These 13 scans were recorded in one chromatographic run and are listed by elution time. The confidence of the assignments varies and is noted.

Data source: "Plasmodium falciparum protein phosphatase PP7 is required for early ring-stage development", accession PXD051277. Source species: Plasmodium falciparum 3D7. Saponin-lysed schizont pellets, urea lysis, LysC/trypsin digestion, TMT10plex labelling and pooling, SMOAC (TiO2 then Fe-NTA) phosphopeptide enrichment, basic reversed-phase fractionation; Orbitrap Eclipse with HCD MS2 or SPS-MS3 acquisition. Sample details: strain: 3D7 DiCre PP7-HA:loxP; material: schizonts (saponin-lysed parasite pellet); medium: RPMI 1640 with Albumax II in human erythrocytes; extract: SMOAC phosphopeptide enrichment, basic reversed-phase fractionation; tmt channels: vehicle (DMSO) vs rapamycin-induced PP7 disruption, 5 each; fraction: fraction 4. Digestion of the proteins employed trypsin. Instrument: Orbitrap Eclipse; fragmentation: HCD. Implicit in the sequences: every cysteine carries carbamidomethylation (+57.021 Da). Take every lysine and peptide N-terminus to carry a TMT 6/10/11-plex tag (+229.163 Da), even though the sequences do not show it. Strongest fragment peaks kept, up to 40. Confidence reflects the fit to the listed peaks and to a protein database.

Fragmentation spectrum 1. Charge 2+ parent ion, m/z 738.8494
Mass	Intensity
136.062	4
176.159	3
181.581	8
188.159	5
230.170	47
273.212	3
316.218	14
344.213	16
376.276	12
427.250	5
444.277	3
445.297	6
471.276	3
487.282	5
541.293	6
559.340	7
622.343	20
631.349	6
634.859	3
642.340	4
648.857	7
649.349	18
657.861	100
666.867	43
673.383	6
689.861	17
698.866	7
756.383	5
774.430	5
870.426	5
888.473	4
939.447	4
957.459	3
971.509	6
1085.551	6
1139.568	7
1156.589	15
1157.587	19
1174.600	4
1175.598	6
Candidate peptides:
* NM[Oxidation]NTNNS[Phospho]K (99%)
Fragment ions: 376.276 -> y1 +K, 344.213 -> b1 +N, 445.297 -> y2-H3PO4, 559.340 -> y3-H3PO4, 673.383 -> y4-H3PO4, 774.430 -> y5-H3PO4, 888.473 -> y6-H3PO4, 427.250 -> b2-CH4SO, 541.293 -> b3-CH4SO, 642.340 -> b4-CH4SO, 756.383 -> b5-CH4SO, 870.426 -> b6-CH4SO, 316.218 -> a1, 689.861 -> precursor-H3PO4++, 230.170 -> whole tag

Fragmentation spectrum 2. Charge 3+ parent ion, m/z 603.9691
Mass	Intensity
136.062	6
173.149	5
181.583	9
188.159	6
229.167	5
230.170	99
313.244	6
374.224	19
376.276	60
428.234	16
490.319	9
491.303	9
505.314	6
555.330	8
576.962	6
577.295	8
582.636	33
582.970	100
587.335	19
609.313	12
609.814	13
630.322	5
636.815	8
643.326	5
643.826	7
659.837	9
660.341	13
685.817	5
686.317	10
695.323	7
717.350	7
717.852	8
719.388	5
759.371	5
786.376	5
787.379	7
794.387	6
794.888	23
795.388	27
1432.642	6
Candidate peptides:
* M[Oxidation]DTNRNNNNDK (95%)
Fragment ions: 376.276 -> y1 +K, 491.303 -> y2 +D, 719.388 -> y4 +NN, 609.313 -> y8++, 659.837 -> y9++ +T, 717.350 -> y10++ +D, 587.335 -> y3-H2O, 428.234 -> b2-CH4SO, 643.326 -> b4-CH4SO, 582.636 -> precursor-CH4SO+++, 230.170 -> whole tag, 609.814 -> y8++ isotope, 660.341 -> y9++ isotope, 717.852 -> y10++ isotope

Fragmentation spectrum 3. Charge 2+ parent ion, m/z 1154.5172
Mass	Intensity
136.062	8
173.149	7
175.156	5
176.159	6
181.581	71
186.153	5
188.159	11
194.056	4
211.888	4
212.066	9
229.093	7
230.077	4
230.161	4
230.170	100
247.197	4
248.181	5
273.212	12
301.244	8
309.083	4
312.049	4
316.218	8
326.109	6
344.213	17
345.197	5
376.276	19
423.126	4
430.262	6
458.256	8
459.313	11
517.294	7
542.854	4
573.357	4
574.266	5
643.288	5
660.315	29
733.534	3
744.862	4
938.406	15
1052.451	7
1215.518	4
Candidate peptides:
* NNSDYDNYNNNNNM[Oxidation]K (95%)
Fragment ions: 376.276 -> y1 +K, 344.213 -> b1 +N, 458.256 -> b2 +N, 660.315 -> b4 +SD, 938.406 -> b6 +YD, 1052.451 -> b7 +N, 1215.518 -> b8 +Y, 459.313 -> y2-CH4SO, 573.357 -> y3-CH4SO, 643.288 -> b4-NH3, 316.218 -> a1, 430.262 -> a2, 517.294 -> a3, 230.170 -> whole tag

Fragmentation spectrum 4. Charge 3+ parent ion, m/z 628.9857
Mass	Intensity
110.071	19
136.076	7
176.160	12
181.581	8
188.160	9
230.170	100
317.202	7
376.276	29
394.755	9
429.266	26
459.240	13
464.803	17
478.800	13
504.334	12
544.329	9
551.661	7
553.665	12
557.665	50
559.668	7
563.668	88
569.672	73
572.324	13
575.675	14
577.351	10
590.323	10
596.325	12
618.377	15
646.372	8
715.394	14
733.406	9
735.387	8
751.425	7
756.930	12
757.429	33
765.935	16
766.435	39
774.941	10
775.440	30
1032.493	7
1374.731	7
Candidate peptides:
* SGKGS[Phospho]VSS[Phospho]SNK (30%)
* SGKGS[Phospho]VS[Phospho]SSNK (5%)
Fragment ions (top candidate): 376.276 -> y1 +K, 577.351 -> y3 +SN, 317.202 -> b1 +S, 394.755 -> b4++ +GKG, 646.372 -> y4-H3PO4, 733.406 -> y5-H3PO4, 429.266 -> b5-H3PO4++, 478.800 -> b6-H3PO4++, 596.325 -> precursor-H3PO4+++, 230.170 -> whole tag

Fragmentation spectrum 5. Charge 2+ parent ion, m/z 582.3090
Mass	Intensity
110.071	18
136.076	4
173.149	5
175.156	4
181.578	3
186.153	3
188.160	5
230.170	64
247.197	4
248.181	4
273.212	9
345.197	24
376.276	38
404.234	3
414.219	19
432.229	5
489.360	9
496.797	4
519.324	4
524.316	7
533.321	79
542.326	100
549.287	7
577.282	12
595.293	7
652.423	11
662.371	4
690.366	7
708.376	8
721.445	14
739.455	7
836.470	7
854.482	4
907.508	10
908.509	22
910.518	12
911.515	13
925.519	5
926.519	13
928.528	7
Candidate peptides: no peptide assigned

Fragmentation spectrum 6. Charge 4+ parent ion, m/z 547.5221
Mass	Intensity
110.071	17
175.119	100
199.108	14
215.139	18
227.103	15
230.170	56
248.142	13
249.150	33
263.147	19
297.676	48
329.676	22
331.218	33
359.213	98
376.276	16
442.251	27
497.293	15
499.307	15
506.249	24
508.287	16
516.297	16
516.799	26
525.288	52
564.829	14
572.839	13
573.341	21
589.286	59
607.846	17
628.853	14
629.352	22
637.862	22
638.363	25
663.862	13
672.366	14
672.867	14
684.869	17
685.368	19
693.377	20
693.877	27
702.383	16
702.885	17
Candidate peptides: not identified

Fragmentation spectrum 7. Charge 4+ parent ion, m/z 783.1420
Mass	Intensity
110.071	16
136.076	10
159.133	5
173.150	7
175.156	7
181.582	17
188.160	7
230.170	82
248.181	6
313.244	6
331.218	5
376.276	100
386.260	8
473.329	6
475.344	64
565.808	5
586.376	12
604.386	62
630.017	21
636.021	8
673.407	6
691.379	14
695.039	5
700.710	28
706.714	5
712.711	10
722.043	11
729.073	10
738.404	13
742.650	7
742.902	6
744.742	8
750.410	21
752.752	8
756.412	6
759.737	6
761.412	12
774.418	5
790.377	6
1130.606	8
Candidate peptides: none found

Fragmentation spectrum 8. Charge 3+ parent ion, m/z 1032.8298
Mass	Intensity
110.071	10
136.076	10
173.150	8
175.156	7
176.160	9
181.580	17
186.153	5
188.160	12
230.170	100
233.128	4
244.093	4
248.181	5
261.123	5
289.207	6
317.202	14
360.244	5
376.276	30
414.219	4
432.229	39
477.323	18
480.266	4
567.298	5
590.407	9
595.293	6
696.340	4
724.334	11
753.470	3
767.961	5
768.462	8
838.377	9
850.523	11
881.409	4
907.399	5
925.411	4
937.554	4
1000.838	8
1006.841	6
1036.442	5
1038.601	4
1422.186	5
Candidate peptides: no reliable match

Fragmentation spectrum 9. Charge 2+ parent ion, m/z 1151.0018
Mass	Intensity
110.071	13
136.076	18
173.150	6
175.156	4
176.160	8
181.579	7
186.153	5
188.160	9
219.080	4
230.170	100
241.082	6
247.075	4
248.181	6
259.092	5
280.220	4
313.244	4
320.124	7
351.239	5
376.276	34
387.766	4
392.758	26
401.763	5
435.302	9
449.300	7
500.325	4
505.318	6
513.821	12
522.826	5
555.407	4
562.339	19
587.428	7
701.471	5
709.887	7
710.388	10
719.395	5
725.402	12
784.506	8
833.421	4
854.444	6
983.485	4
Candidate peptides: not identified

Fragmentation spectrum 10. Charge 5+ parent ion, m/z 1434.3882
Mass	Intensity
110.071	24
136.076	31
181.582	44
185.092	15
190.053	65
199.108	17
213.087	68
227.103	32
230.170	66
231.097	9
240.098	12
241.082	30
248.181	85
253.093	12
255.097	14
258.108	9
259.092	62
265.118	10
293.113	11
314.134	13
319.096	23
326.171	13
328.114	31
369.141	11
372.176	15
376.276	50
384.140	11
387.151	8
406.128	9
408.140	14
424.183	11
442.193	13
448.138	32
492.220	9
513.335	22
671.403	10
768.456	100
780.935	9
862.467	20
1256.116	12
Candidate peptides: not identified

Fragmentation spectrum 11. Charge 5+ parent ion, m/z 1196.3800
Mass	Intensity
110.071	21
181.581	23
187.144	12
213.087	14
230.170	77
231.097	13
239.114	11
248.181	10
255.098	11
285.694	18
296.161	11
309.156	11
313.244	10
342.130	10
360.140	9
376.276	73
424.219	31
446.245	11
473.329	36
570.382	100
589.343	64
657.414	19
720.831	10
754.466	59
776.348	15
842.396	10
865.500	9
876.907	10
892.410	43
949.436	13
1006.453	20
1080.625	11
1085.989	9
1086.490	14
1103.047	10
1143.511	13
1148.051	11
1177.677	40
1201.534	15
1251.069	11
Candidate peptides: unidentified

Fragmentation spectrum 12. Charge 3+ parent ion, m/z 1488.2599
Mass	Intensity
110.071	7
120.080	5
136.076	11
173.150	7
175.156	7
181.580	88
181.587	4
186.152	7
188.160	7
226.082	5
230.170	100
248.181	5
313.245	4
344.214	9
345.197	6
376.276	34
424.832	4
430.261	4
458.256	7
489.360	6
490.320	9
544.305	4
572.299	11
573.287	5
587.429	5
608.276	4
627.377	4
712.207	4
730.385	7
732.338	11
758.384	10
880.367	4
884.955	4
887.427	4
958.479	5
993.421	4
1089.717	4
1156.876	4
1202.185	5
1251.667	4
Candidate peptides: no reliable match

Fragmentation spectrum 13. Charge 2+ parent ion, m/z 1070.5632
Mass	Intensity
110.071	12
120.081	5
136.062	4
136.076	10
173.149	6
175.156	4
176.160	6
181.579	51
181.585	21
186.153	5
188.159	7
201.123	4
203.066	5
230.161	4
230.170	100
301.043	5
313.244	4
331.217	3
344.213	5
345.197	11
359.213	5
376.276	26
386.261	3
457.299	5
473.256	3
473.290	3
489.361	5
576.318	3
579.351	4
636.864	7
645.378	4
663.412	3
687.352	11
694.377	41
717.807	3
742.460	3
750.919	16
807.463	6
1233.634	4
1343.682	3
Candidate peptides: no peptide assigned